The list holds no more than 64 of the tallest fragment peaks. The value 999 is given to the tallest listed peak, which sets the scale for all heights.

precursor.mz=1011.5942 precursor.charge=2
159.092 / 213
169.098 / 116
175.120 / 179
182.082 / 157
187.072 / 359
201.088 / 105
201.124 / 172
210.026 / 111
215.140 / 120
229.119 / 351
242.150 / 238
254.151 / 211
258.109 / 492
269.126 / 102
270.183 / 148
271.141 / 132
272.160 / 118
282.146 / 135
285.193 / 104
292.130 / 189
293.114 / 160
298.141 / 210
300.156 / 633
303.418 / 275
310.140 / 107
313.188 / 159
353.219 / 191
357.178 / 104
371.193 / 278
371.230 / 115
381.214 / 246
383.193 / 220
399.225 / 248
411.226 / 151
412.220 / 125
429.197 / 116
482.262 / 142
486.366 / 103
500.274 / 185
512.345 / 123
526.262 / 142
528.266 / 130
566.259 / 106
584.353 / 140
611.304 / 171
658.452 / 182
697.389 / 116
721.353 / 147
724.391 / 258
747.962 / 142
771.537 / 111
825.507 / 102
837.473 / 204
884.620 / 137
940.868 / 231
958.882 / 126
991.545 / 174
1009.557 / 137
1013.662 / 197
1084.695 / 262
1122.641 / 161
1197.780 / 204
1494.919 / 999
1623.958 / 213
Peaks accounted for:
y4	486.366
y6	658.452
y7	771.537
y8	884.620
y9	1013.662
y10	1084.695
y11	1197.780
y14	1494.919
y14^2	747.962
y15	1623.958
b2	187.072
b3	300.156
b4	399.225
b5	528.266
b3-18	282.146
b4-18	381.214
a3	272.160
a4	371.230
a5	500.274
internal GIV	270.183
internal EPA	298.141
internal PAEL	411.226
internal PAELA	482.262
internal PAELAE	611.304
Plausible peptides:
* EGIVEPAELAELITALLLK | 0.99
Mass error: +3.9 ppm | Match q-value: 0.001 | Taxon: Candidatus Nitrospira | Order not fixed by the main ion series: E1-G2, P6-E8, T14-A15, L16-K19

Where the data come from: The sample analysed here came from Candidatus Nitrospira inopinata. Digestion: trypsin. Which instrument and fragmentation? Q Exactive HF and HCD.